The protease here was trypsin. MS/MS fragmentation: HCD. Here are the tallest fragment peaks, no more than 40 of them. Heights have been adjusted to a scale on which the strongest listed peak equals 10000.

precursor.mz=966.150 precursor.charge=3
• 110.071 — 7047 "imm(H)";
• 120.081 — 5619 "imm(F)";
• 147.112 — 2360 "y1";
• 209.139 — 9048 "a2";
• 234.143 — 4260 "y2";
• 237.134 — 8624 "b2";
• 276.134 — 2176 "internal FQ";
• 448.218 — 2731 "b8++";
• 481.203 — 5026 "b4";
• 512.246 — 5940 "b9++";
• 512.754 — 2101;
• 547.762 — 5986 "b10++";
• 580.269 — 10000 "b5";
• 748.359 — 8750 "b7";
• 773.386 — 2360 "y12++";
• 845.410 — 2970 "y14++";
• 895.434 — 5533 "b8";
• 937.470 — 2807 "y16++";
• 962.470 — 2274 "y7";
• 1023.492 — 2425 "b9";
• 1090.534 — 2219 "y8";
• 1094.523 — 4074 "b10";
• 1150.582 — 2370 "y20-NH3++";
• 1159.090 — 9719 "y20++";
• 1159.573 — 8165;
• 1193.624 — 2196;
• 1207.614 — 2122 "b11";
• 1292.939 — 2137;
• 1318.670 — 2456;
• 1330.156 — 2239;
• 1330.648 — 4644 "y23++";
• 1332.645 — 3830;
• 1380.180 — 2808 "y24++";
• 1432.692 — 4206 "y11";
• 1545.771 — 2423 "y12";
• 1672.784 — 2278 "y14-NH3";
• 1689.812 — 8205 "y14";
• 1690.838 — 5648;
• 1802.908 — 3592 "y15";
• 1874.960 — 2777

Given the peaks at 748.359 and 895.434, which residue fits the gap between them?
The observed gap, 147.075, agrees with the residue mass of phenylalanine (F), 147.068.

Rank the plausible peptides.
{"HVEDVPAFQALGSLNDLQFFRYN(deam)SK": 0.98}

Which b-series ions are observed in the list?
b2, b4, b5, b7, b8, b9, b10 and b11.

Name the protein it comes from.
Zinc-alpha-2-glycoprotein (AZGP1, P25311), residues 40 to 64.

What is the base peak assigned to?
For m/z 580.269, the assignment is b5: the first 5 residues (HVEDV), charge 1+.

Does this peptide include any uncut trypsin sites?
1 altogether: after R21.